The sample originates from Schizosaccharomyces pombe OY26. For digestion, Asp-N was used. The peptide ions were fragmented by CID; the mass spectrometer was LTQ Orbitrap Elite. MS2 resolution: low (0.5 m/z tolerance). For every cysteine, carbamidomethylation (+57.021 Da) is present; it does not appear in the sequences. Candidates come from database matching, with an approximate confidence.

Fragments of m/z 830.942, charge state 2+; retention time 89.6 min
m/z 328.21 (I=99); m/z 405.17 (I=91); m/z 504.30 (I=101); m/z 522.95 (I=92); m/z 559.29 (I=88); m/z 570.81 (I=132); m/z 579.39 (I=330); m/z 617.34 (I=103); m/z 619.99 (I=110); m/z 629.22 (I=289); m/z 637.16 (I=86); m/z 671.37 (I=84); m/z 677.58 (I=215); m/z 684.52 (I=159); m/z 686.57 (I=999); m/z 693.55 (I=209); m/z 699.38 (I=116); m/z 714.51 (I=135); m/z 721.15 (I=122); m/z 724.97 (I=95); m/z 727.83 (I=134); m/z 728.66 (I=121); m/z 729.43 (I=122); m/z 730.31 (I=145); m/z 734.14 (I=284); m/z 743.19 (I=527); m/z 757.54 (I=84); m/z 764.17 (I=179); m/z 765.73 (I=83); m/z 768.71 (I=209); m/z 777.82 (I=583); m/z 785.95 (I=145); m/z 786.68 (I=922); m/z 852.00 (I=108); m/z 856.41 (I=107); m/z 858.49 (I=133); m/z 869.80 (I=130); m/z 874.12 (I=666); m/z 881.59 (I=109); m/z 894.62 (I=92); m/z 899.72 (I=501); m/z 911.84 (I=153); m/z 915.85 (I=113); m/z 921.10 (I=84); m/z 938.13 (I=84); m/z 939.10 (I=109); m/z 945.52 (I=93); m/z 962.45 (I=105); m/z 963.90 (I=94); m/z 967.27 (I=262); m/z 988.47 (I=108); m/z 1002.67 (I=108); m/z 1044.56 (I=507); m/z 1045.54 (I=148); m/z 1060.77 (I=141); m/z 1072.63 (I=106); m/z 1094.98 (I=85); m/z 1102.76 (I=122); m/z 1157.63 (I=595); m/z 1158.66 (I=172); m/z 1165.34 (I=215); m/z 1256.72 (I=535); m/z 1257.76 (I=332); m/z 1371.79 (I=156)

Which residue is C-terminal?
Alanine, written A.

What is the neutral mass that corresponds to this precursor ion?
1659.869 Da. Working: subtract the proton mass 1.00728 from the m/z, then multiply by 2.

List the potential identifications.
* DALTSANGKSVIVDLSA [0.99]

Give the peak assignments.
686.57 (b14++), 786.68 (b16++), 1157.63 (b12+), 1256.72 (b13+), 743.19 (b15++), 1044.56 (b11+), 1257.76 (b13+ isotope), 579.39 (b12++), 1158.66 (b12+ isotope), 1371.79 (b14+), 1045.54 (b11+ isotope), 730.31 (b8+), 858.49 (b9+), 1102.76 (y11+), 988.47 (y10+), 617.34 (y6+), 504.30 (y5+), 945.52 (b10+), 522.95 (b11++), 405.17 (y4+), 559.29 (b6+)

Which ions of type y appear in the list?
y4, y5, y6, y10 and y11.

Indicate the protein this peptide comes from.
Protein arg11, mitochondrial (arg11, P31318), residues 655 to 671.

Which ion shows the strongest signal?
m/z 686.57 is labelled b14++, which refers to the first 14 residues (DALTSANGKSVIVD), charge 2+.

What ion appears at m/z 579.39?
The peak at m/z 579.39 is the ion b12++, which here means the first 12 residues (DALTSANGKSVI), charge 2+.